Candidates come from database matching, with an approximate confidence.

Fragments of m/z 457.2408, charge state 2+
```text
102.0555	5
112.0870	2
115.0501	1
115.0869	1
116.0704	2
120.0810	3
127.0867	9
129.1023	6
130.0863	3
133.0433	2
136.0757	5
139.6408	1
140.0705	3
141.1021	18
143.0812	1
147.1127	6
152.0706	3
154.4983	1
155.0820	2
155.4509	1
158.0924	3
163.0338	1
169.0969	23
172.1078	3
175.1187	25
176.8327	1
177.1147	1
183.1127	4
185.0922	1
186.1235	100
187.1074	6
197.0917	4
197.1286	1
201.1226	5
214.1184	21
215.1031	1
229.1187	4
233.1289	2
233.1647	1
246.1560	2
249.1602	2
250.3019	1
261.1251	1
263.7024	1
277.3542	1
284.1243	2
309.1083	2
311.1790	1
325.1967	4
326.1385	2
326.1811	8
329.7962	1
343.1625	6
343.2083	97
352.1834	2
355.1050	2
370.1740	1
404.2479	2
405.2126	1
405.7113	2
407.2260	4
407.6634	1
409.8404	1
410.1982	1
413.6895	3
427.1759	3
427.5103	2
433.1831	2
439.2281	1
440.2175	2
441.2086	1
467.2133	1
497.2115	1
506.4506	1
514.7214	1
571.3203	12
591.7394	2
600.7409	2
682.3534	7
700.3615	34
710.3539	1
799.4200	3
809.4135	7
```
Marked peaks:
- y1 +R, 175.12
- y2 +A, 246.16
- y3 +P, 343.21
- y5 +LD, 571.32
- y6 +E, 700.36
- b2 +NV, 214.12
- b3 +E, 343.16
- y1-17, 158.09
- y3-18, 325.20
- y3-17, 326.18
- y4-17, 441.21
- y6-18, 682.35
- b2-17, 197.09
- a2, 186.12
- int(PA-28), 141.10
- int(PA), 169.10
- int(VE-28), 201.12
- int(VE), 229.12
- int(DPA), 284.12
- immonium E, 102.06
- immonium R-17, 112.09
Ranking:
* NVELDPAR | 99%
Calculated mass: 912.4665 Da
Intensity explained: 73%
Bond coverage: 5 of 7
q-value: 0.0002
Protein's organism: Salmo salar
Order not shown by the fragments: N1-V2, L4-D5

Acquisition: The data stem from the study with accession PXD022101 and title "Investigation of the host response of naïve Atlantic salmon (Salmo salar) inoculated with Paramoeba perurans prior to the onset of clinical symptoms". The origin of the sample is Salmo salar. The protease here was trypsin. Setup: Q Exactive, HCD.